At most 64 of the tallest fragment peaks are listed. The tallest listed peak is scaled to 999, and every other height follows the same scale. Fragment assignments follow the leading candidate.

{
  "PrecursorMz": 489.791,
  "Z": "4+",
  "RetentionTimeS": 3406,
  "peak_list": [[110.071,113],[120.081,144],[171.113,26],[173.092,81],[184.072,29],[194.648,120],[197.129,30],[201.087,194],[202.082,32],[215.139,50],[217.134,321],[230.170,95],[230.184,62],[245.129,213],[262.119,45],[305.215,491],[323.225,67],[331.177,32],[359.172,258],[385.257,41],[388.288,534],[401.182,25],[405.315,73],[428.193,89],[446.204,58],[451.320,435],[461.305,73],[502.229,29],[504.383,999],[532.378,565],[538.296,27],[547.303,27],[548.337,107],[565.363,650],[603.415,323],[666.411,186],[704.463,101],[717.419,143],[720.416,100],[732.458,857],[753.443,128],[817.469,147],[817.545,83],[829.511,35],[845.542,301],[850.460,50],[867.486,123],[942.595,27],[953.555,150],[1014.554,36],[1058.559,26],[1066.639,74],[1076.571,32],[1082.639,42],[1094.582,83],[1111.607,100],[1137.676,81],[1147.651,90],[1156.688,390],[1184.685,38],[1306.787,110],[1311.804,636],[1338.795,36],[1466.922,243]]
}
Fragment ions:
- y1, 451.320
- y2, 565.363
- y3, 666.411
- y4, 753.443
- y5, 867.486
- y6, 1014.554
- y7, 1111.607
- b2, 532.378
- b3, 603.415
- b4, 732.458
- b5, 845.542
- b6, 942.595
- y2-17, 548.337
- y5-17, 850.460
- y7-17, 1094.582
- y7-18^2, 547.303
- a1, 405.315
- a2, 504.383
- a4, 704.463
- a5, 817.545
- int(VA), 171.113
- int(AE-28), 173.092
- int(NS-18), 184.072
- int(AE), 201.087
- int(NS), 202.082
- int(PF-28), 217.134
- int(PF), 245.129
- int(FN), 262.119
- int(PFN), 359.172
- int(PFNS), 446.204
- immonium F, 120.081
- cleaved tag, 305.215
Peptide: K[+304.2071]VAEIPFNSTNK[+304.2071]
Conf.: 80%
Other contenders: [+304.2071]-KVAEIPFNSTNK[+304.2071] - 20%
Positional isomers that this scan does not fully resolve.

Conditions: Sample species: Rattus norvegicus. Experimental condition: material: hippocampus; time: young adult (8 weeks old at start); tmt mix: ethanol gavage and water gavage rats; fraction: 6. Digestion protease: trypsin. The mass spectrometer was Q Exactive HF.